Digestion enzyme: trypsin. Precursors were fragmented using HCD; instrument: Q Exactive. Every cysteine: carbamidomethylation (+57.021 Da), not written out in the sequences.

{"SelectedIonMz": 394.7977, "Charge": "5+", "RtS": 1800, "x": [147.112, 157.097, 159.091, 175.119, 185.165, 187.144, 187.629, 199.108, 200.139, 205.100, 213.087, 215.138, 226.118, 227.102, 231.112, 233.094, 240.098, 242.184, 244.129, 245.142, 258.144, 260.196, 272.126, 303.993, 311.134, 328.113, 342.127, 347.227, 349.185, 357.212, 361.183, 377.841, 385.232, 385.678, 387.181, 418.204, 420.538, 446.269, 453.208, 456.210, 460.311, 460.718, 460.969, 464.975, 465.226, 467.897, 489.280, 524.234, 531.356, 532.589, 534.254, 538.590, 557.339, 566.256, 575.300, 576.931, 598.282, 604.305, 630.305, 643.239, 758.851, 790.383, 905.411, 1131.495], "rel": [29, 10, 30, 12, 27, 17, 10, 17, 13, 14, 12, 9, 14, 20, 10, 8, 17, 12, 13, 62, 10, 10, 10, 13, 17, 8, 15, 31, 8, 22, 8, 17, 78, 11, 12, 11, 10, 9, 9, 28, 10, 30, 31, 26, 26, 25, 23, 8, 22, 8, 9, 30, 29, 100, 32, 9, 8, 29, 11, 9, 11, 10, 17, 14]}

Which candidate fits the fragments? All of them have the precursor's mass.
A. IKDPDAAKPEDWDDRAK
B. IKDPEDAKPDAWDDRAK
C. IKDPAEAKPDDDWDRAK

Answer: A
Matched b and y fragment ions: 19 for A, 11 for B and 12 for C.

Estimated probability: 0.99
Fragment annotation:
| m/z | ion |
|---|---|
| 566.256 | y9^2 |
| 245.142 | y4^2 |
| 159.091 | Imm-W |
| 538.590 | y14^3 |
| 604.305 | y5 |
| 147.112 | y1 |
| 456.210 | internal-KDPD |
| 467.897 | y12^3 |
| 489.280 | y4 |
| 357.212 | b3 |
| 227.102 | internal-PE |
| 199.108 | internal-PE-CO |
| 377.841 | y9^3 |
| 905.411 | y7 |
| 342.127 | internal-PED |
| 1131.495 | y9 |
| 200.139 | y2-H2O |
| 244.129 | internal-KD |
| 387.181 | y6-NH3^2 |
| 213.087 | internal-DP |
| 242.184 | b2 |
| 758.851 | y13^2 |
| 630.305 | y10^2 |
| 790.383 | y6 |
| 187.629 | y3^2 |
| 420.538 | y10^3 |
| 453.208 | y7^2 |
| 643.239 | internal-PEDWD |
| 576.931 | y15^3 |
| 328.113 | internal-DPD |